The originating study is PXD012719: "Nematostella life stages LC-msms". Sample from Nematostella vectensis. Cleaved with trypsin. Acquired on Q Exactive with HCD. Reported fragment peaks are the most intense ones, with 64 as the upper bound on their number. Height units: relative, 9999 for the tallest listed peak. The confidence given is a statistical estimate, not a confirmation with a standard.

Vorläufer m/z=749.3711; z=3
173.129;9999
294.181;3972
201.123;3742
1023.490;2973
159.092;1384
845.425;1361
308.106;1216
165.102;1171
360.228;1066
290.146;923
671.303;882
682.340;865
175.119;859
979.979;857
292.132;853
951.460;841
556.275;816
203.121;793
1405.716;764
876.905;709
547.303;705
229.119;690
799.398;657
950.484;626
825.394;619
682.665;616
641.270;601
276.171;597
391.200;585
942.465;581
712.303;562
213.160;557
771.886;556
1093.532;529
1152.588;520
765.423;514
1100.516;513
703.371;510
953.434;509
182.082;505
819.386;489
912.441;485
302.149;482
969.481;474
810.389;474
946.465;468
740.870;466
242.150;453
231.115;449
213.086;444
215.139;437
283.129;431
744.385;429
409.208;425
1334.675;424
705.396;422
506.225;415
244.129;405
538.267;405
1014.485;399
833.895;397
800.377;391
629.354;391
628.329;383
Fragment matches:
y(2) +FK 294.181
y(3) +D 409.208
y(4) +F 556.275
y(5) +D 671.303
y(6) +K 799.398
y(7) +F 946.465
y(8) +F 1093.532
y(10) +LQ 1334.675
y(11) +A 1405.716
y(12)++ +H 771.886
y(13)++ +F 845.425
y(15)++ +PD 951.460
y(16)++ +G 979.979
y(17)++ +S 1023.490
y(17)+++ 682.665
b(2) +SL 201.123
y(2)-H2O 276.171
y(3)-H2O 391.200
y(4)-H2O 538.267
y(15)-H2O++ 942.465
y(17)-H2O++ 1014.485
a(2) 173.129
int. PD 213.086
int. LQ 242.150
int. KD 244.129
int. KDFD 506.225
Top candidate: SLSGPDFHALQFFKDFDFK [99%]
Elemental formula: C108H148N24O29
Share of listed intensity explained: 59%
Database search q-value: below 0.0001
Source protein: Uncharacterized protein (NEMVEDRAFT_v1g110064, A7S9M0)
Position in protein: 154-172
Protein's organism: Nematostella vectensis
Residues whose order the peaks leave open: S1-L2, P5-D6, L10-Q11, F18-K19